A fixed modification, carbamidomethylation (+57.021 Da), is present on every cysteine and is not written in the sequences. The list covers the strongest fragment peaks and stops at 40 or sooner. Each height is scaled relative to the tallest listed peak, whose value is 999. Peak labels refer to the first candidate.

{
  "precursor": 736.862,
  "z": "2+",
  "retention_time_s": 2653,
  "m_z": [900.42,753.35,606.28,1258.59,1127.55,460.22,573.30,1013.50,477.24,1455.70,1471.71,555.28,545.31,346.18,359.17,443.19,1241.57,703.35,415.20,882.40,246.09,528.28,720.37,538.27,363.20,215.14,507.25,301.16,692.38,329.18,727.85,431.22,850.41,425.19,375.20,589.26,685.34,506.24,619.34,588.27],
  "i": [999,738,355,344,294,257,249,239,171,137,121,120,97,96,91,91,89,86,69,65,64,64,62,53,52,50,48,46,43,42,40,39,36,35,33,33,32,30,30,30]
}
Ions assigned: 363.20 -> y3 +STR | 477.24 -> y4 +N | 606.28 -> y5 +E | 753.35 -> y6 +F | 900.42 -> y7 +F | 1013.50 -> y8 +L | 507.25 -> y8^2+ | 1127.55 -> y9 +N | 1258.59 -> y10 +M | 215.14 -> b2 +TL | 346.18 -> b3 +M | 460.22 -> b4 +N | 573.30 -> b5 +L | 720.37 -> b6 +F | 588.27 -> y5-18 | 589.26 -> y5-17 | 1241.57 -> y10-17 | 443.19 -> b4-17 | 703.35 -> b6-17 | 850.41 -> b7-17 | 545.31 -> a5 | 692.38 -> a6 | 727.85 -> precursor-18^2+ | 246.09 -> int. MN | 359.17 -> int. LMN | 375.20 -> int. NLF | 506.24 -> int. MNLF
First choice: TLMNLFFENSTR
Reliability: firm
Other possibilities: none
Mods: none | Elemental formula: C65H101N17O20S | Bonds covered: 8 of 11 | Protein match: Aspartate carbamoyltransferase catalytic subunit (pyrB, Q9A5K4) | Taxon: Caulobacter vibrioides | Neutral mass: 1471.709 Da

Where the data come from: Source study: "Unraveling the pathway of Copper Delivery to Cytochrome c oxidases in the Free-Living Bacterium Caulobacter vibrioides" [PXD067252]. Species sampled: Caulobacter vibrioides NA1000. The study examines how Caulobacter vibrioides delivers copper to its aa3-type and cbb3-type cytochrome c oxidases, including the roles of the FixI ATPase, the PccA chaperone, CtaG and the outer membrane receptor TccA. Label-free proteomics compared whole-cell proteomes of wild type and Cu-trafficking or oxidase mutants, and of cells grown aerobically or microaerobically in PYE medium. Cleavage enzyme: trypsin. Analysis was carried out on timsTOF Pro.